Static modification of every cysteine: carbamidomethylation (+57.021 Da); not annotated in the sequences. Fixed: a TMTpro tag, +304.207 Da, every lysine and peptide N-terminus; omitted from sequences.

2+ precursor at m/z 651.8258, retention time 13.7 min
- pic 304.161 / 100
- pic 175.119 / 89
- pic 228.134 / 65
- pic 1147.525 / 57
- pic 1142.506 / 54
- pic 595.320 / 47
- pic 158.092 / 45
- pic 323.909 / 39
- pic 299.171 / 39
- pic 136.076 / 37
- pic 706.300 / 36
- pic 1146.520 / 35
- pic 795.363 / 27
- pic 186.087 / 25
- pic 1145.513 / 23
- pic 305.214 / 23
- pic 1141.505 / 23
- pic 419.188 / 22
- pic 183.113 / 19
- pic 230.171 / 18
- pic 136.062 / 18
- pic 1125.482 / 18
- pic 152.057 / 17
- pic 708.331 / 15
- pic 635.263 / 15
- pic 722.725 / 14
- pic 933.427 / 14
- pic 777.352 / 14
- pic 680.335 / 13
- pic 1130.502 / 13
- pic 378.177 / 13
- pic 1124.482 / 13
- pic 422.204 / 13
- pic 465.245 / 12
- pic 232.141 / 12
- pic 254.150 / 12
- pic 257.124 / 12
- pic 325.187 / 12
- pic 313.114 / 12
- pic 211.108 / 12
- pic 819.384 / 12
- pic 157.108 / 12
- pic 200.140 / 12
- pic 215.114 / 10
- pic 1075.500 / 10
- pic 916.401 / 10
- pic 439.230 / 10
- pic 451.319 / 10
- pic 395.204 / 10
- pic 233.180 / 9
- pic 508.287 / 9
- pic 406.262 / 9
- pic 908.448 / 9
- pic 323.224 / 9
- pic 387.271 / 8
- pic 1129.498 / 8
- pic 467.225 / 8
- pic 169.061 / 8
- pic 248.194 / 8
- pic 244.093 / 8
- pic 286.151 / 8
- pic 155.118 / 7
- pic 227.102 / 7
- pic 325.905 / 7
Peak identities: 175.119 [y1] | 232.141 [y2] | 395.204 [y3] | 508.287 [y4] | 595.320 [y5] | 465.245 [b1] | 708.331 [b3] | 795.363 [b4] | 908.448 [b5] | 157.108 [y1-H2O] | 158.092 [y1-NH3] | 215.114 [y2-NH3] | 378.177 [y3-NH3] | 777.352 [b4-H2O] | 680.335 [a3] | 136.076 [Imm-Y] | 305.214 [whole tag]
Proposed sequence: CNESLYGR 99%
Modified residues: only the fixed ones; Bond coverage: 6 of 7; Stretches of unproven order: N2-E3

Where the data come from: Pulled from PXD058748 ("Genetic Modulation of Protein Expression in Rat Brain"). The sample material stems from Rattus norvegicus. Recorded for this sample: material: whole brain. Proteolysis: trypsin. Spectra were acquired by HCD fragmentation; the instrument was Orbitrap Fusion.